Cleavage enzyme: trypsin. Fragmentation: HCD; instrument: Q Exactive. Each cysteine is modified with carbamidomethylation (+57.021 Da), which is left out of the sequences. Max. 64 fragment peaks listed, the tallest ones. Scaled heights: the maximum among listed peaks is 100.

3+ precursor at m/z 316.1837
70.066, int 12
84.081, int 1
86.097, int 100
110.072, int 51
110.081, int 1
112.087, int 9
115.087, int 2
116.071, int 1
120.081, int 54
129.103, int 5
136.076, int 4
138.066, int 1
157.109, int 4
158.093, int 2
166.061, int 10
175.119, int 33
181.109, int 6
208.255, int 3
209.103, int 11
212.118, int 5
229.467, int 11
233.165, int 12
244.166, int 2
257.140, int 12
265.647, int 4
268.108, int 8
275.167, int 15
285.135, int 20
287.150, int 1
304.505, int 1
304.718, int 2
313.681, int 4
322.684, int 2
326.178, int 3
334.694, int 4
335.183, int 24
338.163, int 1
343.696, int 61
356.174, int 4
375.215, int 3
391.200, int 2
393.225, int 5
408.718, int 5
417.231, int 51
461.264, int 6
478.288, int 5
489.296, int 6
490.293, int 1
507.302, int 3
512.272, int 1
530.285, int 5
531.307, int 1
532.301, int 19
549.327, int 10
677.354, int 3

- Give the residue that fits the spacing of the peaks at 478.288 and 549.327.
  Observed 71.039, residue mass 71.037, matched to alanine (A).

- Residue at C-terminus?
  Arginine [R].

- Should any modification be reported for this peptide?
  No, none.

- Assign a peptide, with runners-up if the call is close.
  1. LFHAFRR, probability 0.99

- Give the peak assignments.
  y1+ (175.119), y3+ (478.288), y4+ (549.327), y4++ (275.167), y5++ (343.696), y5+++ (229.467), y6++ (417.231), y1-H2O+ (157.109), y1-NH3+ (158.093), y3-NH3+ (461.264), y4-NH3+ (532.301), y5-NH3++ (335.183), y6-NH3++ (408.718), a2+ (233.165), int. HA-CO (181.109), int. HA (209.103), int. FH-CO (257.140), int. FH (285.135), int. FHA (356.174), int. AFR (375.215), int. HAFR (512.272), immonium L/I (86.097), immonium H (110.072), immonium R-NH3 (112.087), immonium F (120.081)